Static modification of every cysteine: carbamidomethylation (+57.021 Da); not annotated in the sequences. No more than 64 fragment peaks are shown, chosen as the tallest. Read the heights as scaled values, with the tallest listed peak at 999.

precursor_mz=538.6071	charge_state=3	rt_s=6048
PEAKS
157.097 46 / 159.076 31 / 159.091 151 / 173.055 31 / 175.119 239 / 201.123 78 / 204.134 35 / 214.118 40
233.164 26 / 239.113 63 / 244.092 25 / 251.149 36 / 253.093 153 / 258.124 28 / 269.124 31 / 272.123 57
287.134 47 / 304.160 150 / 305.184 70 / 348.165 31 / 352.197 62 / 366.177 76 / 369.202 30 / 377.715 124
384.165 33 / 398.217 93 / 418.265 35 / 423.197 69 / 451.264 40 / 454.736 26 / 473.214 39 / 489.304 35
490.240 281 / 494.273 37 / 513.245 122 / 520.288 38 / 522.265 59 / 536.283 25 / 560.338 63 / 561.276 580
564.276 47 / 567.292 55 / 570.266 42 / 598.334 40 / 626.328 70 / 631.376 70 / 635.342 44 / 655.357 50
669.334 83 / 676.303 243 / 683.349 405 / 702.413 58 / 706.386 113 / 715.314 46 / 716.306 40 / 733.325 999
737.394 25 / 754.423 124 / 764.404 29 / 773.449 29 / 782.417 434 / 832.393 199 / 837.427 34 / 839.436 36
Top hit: FLHDLGVVGDAWER - firm
PTMs: none; Error: -0.2 ppm; Matched intensity: 75%; Measured neutral mass: 1612.799 Da
Annotated peaks: internal GV at 157.097, immonium W at 159.091, internal GD at 173.055, y1 at 175.119, a2 at 233.164, internal GDA at 244.092, internal LH at 251.149, internal HD at 253.093, internal AW at 258.124, internal VGD at 272.123, y2-NH3 at 287.134, y2 at 304.160, internal LHD at 366.177, b3 at 398.217, internal HDLG at 423.197, y3-NH3 at 473.214, y3 at 490.240, b4 at 513.245, y4 at 561.276, a5 at 598.334, b5 at 626.328, a6 at 655.357, y5 at 676.303, b6 at 683.349, y6-H2O at 715.314, y6 at 733.325, a7 at 754.423, b7-H2O at 764.404, b7 at 782.417, y7 at 832.393
Likely also present: THLVSPAMAAAAALTGK, charge 3, m/z 537.30; its peaks: y2 at 204.134, b2 at 239.113, y3 at 305.184, b3 at 352.197, y4 at 418.265, b4 at 451.264, y5 at 489.304, y6 at 560.338, y7 at 631.376, y8 at 702.413, b7 at 706.386, y9 at 773.449, b8 at 837.427

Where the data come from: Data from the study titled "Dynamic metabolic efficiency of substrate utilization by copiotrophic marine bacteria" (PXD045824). Organisms in this study: Alteromonas macleodii and Ruegeria pomeroyi DSS-3. Sample details: strain: DSS-3; material: cells; medium: acetate. Peptides were produced with trypsin as the protease. Acquisition was done on Orbitrap Fusion.